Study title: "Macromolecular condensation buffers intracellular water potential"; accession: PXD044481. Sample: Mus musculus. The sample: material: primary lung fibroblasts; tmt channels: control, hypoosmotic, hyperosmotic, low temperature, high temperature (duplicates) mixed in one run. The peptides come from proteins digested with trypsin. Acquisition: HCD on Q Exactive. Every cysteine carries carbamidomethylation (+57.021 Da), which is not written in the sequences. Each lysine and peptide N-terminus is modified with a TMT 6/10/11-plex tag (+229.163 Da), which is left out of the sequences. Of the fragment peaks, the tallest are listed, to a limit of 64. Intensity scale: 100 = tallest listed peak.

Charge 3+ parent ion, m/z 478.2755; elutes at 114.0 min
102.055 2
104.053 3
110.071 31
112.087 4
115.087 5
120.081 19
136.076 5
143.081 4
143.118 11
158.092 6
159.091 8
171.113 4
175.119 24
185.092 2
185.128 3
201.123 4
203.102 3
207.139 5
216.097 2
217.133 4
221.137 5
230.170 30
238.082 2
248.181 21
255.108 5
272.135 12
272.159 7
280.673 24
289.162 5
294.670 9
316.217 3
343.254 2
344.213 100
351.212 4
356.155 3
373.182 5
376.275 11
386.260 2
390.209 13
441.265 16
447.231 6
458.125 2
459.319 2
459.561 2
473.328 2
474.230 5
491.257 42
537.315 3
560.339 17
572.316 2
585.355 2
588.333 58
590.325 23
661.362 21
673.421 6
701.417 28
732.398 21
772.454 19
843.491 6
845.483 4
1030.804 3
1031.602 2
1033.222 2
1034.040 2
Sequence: NPFLAAVTTNR
Estimated confidence: confident, 99%
Close rivals: none close
Elemental formula: C61[13C]4H106N17[15N]O18
Calculated monoisotopic mass: 1431.8037 Da
Bonds covered: 10 of 10
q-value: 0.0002
Protein match: NADPH--cytochrome P450 reductase (Por, P37040)
Residues: 280-290
Precursor neutral mass: 1431.805 Da
Order not fixed by the main ion series: none
Labelled peaks: {"112.087": "immonium R-NH3", "115.087": "int(AA-CO)", "120.081": "immonium F", "143.081": "int(AA)", "143.118": "int(AV-CO)", "158.092": "y(1)-NH3", "171.113": "int(AV)", "175.119": "y(1)", "185.092": "int(TT-H2O)", "185.128": "int(LA)", "201.123": "int(VT)", "203.102": "int(TT)", "216.097": "int(TN)", "230.170": "whole tag", "272.135": "y(2)-NH3", "272.159": "int(AVT)", "289.162": "y(2)", "316.217": "a(1)", "344.213": "b(1)", "373.182": "y(3)-NH3", "390.209": "y(3)", "441.265": "b(2)", "474.230": "y(4)-NH3", "491.257": "y(4)", "560.339": "a(3)", "572.316": "y(5)-H2O", "588.333": "b(3)", "590.325": "y(5)", "661.362": "y(6)", "673.421": "a(4)", "701.417": "b(4)", "732.398": "y(7)", "772.454": "b(5)", "843.491": "b(6)", "845.483": "y(8)"}